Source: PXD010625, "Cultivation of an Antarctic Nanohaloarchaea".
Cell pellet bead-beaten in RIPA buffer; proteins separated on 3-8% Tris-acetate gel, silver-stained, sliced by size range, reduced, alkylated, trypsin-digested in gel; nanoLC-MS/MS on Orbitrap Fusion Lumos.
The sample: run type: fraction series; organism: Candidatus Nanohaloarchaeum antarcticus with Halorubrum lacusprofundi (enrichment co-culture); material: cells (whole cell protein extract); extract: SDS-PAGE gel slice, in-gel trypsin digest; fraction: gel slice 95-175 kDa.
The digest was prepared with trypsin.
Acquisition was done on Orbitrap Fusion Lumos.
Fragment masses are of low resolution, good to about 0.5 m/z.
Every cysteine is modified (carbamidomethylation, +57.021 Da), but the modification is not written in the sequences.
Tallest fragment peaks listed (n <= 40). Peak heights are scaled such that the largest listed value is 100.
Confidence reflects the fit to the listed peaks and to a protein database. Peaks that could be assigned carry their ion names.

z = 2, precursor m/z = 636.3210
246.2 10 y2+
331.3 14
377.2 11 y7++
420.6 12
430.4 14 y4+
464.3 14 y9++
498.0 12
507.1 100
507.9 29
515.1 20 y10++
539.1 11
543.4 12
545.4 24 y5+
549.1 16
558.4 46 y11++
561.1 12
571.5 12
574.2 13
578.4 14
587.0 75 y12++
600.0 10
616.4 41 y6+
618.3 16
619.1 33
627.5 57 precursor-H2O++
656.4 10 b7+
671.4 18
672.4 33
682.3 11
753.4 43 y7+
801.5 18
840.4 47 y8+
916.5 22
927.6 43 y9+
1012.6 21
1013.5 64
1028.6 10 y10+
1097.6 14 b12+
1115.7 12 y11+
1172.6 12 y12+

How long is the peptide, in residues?
13 residues.

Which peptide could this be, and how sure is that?
VGSTSSHADAIAR (confidence 99%)

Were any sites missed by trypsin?
None.

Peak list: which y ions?
y2, y4, y5, y6, y7, y8, y9, y10, y11 and y12.